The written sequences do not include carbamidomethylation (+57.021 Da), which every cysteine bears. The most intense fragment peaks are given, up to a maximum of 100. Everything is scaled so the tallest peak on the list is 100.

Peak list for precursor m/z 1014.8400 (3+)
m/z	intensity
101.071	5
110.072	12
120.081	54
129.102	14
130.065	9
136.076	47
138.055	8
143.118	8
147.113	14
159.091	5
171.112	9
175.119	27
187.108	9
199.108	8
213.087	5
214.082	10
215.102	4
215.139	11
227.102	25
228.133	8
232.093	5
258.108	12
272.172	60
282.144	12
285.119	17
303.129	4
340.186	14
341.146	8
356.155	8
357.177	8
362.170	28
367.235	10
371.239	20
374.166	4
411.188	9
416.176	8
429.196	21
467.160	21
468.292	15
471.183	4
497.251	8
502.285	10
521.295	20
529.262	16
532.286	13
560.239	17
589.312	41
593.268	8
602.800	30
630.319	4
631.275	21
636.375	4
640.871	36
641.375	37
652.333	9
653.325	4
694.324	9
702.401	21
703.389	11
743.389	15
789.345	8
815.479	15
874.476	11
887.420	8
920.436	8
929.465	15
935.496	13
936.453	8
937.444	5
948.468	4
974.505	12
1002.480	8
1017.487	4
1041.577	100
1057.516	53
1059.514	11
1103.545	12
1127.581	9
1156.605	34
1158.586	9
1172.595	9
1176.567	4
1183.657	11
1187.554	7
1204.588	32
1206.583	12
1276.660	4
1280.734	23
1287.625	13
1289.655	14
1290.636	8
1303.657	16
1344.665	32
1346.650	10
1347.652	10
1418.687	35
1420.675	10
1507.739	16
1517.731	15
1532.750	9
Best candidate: QLGLHPNWQFVDVYGMDPELLSMVPR via the M+1 peak
ID confidence: probable
Other contenders: none found
Modified residues: none; Elemental formula: C139H209N35O38S2; Monoisotopic mass: 3040.4939 Da; Cleavages seen: 12 of 25
Peak labels: 175.12 (y1 +R); 272.17 (y2 +P); 371.24 (y3 +V); 502.29 (y4 +M); 589.31 (y5 +S); 702.40 (y6 +L); 815.48 (y7 +L); 1041.58 (y9 +PE); 521.30 (y9++); 1156.61 (y10 +D); 1287.63 (y11 +M); 1344.67 (y12 +G); 1507.74 (y13 +Y); 282.14 (b3-NH3); 532.29 (b5-NH3); 743.39 (b7-NH3); 929.47 (b8-NH3); 1057.52 (b9-NH3); 529.26 (b9-NH3++); 1204.59 (b10-NH3); 602.80 (b10-NH3++); 1303.66 (b11-NH3); 652.33 (b11-NH3++); 1418.69 (b12-NH3); 1517.73 (b13-NH3); 101.07 (a1); 143.12 (internal LG-CO); 171.11 (internal LG); 187.11 (internal VD-CO); 199.11 (internal PE-CO); 213.09 (internal DP); 215.10 (internal VD); 227.10 (internal PE); 340.19 (internal PEL); 362.17 (internal FVD); 467.16 (internal YGMD); 110.07 (imm. H); 120.08 (imm. F); 136.08 (imm. Y); 159.09 (imm. W)

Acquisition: Sampled organism(s): Homo sapiens. Conditions of this sample: material: ejaculated spermatozoa. The digesting enzyme was trypsin. The method of fragmentation was HCD.